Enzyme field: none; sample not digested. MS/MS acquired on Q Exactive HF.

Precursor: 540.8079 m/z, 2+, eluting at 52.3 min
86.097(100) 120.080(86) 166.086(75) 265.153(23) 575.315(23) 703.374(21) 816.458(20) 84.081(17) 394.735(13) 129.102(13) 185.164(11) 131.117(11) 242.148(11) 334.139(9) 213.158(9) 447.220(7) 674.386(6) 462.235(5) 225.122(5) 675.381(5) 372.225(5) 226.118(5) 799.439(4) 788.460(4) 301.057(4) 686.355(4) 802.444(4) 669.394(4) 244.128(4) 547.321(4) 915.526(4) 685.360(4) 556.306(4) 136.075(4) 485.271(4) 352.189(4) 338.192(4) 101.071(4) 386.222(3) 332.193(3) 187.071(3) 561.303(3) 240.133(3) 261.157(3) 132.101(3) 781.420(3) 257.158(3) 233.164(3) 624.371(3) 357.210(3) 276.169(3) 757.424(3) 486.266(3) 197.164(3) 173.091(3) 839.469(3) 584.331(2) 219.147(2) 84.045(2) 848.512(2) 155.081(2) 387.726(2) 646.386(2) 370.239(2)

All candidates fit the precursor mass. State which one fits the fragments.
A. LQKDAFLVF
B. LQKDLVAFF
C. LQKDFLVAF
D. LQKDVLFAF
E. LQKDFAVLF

A: LQKDAFLVF. How many b and y ions match? 11 for A, 6 for B, 6 for C, 7 for D and 9 for E.

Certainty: very high
Assignments: [(84.05, "Imm-Q-NH3"), (84.08, "Imm-K-NH3"), (86.10, "Imm-L/I"), (101.07, "Imm-Q"), (120.08, "Imm-F"), (166.09, "y1+"), (185.16, "internal-LV-CO"), (187.07, "internal-DA"), (213.16, "internal-LV"), (225.12, "b2-NH3+"), (233.16, "internal-FL-CO"), (242.15, "b2+"), (244.13, "internal-KD"), (257.16, "internal-QK"), (261.16, "internal-FL"), (265.15, "y2+"), (332.19, "internal-AFL"), (334.14, "internal-DAF"), (352.19, "b6++"), (370.24, "b3+"), (447.22, "internal-DAFL"), (462.24, "internal-KDAF"), (485.27, "b4+"), (556.31, "b5+"), (675.38, "a6+"), (685.36, "b6-H2O+"), (703.37, "b6+"), (788.46, "a7+"), (799.44, "b7-NH3+"), (816.46, "b7+"), (839.47, "y7+"), (915.53, "b8+")]